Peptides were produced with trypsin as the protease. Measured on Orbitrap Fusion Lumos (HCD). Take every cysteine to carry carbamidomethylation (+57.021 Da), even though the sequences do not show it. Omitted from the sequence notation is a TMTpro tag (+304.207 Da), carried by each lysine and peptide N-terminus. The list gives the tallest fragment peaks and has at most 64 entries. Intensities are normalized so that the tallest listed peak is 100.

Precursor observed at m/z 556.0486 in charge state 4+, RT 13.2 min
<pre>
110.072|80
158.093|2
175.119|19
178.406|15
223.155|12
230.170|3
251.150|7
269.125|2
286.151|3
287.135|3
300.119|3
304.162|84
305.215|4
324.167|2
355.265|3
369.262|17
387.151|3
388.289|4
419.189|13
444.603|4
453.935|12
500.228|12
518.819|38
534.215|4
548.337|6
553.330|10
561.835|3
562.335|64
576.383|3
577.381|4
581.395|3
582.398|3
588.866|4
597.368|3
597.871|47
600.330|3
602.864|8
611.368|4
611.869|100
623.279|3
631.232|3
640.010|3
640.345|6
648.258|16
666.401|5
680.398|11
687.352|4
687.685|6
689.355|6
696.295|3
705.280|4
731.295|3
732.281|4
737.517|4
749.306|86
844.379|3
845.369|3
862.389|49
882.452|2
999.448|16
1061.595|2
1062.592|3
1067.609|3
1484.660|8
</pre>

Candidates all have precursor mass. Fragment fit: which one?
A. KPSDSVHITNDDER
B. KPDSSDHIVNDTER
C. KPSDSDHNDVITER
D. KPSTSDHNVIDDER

A (KPSDSVHITNDDER). Series b and y, matched ions: 18 for A, 8 for B, 8 for C and 8 for D.

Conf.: very strong
Fragment annotation:
- imm. H, 110.07
- y1-NH3, 158.09
- y1, 175.12
- int(HI-CO), 223.16
- int(HI), 251.15
- y2-H2O, 286.15
- y2-NH3, 287.14
- int(PSD), 300.12
- y2, 304.16
- tag ion, 305.22
- int(SVH), 324.17
- b1++, 369.26
- int(PSDS), 387.15
- y3, 419.19
- b7+++, 453.94
- y8++, 500.23
- b4++, 518.82
- y4, 534.22
- b5-H2O++, 553.33
- b5++, 562.34
- b6-H2O++, 602.86
- b6++, 611.87
- int(PSDSVH), 623.28
- y5-NH3, 631.23
- b12+++, 640.01
- b12+++ isotope, 640.35
- y5, 648.26
- b7++, 680.40
- y6-H2O, 731.30
- y6-NH3, 732.28
- b1, 737.52
- y6, 749.31
- y7-H2O, 844.38
- y7-NH3, 845.37
- y7, 862.39
- y8, 999.45
- y13, 1484.66